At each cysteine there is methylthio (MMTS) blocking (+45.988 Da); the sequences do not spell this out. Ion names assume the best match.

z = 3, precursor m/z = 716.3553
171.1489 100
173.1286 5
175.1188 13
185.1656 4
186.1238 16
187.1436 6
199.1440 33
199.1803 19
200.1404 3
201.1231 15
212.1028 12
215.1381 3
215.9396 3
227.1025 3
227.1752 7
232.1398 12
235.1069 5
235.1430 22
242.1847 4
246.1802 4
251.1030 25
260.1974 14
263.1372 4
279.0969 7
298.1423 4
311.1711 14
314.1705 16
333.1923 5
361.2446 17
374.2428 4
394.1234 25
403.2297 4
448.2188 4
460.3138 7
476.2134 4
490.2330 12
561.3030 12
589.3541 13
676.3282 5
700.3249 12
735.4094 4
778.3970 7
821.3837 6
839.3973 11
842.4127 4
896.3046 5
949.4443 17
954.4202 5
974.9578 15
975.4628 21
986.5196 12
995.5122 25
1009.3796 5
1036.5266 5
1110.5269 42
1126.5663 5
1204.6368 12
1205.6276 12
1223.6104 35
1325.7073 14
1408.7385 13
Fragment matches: [(260.1974, "y2 +LK"), (361.2446, "y3 +T"), (460.3138, "y4 +V"), (589.3541, "y5 +E"), (995.5122, "y9"), (1110.5269, "y10 +D"), (1223.6104, "y11 +I"), (1408.7385, "y13 +GK"), (778.3970, "y14++ +F"), (974.9578, "y17++ +DYD"), (199.1440, "b2 +VV"), (314.1705, "b3 +D"), (242.1847, "y2-H2O"), (171.1489, "a2"), (173.1286, "internal VT-CO"), (186.1238, "internal GK"), (187.1436, "internal TL-CO"), (201.1231, "internal VT"), (215.1381, "internal TL"), (235.1069, "internal SF"), (251.1030, "internal DY-CO"), (279.0969, "internal DY"), (333.1923, "internal FGK"), (394.1234, "internal DYD"), (448.2188, "internal DFGK"), (975.4628, "y17++ iso1")]
Top candidate: VVDYDFGKIDGSFDEVTLK
Chance of being right: 0.99
Alternatives: -
Mods: none
Molecular formula: C98H147N21O33
Calculated mass: 2146.0470 Da
Precursor mass error: -1.4 ppm
Explained intensity: 62%
Backbone bonds with an ion: 11 of 18
Organism: Saccharomyces cerevisiae
Observed mass: 2146.044 Da

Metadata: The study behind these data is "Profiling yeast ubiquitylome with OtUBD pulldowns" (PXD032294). The sample was prepared from Saccharomyces cerevisiae. Experimental condition: material: whole cell lysate, affinity pulldown eluate; medium: YPD; time: mid-exponential phase. The digest was prepared with trypsin. The experiment used Q Exactive as its mass spectrometer.